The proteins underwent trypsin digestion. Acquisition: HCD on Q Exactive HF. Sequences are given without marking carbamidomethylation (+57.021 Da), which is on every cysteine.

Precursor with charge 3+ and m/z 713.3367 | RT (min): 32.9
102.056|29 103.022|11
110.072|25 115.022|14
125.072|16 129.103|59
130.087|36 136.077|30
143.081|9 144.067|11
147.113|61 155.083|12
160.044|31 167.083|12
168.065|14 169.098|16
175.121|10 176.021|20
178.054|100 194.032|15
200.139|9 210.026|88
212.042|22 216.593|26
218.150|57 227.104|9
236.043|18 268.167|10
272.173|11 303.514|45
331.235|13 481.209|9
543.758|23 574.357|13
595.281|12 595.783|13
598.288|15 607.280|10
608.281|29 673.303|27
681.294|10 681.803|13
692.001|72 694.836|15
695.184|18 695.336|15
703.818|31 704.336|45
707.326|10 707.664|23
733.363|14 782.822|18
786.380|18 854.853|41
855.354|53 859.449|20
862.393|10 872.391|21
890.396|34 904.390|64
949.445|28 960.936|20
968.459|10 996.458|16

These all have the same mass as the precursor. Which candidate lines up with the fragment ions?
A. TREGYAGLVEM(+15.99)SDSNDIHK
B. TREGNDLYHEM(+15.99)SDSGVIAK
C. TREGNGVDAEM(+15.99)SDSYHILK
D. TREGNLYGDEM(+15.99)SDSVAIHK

Answer: B
Looking at matched b and y ions, we get 3 for A, 17 for B, 2 for C and 2 for D.

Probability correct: 99%
Ion assignments:
102.056 immonium E
110.072 immonium H
129.103 y1-18
130.087 y1-17
136.077 immonium Y
147.113 y1
200.139 y2-18
218.150 y2
331.235 y3
543.758 b9^2+
574.357 y6
595.281 y11^2+
595.783 y11^2+ isotope
608.281 b10^2+
673.303 b6
681.803 b11^2+
692.001 parent-64^3+
707.326 parent-18^3+
707.664 parent-17^3+
733.363 y13^2+
782.822 b13^2+
786.380 b7
854.853 b15^2+
855.354 b15^2+ isotope
904.390 b16^2+
949.445 b8
960.936 b17^2+
996.458 b18^2+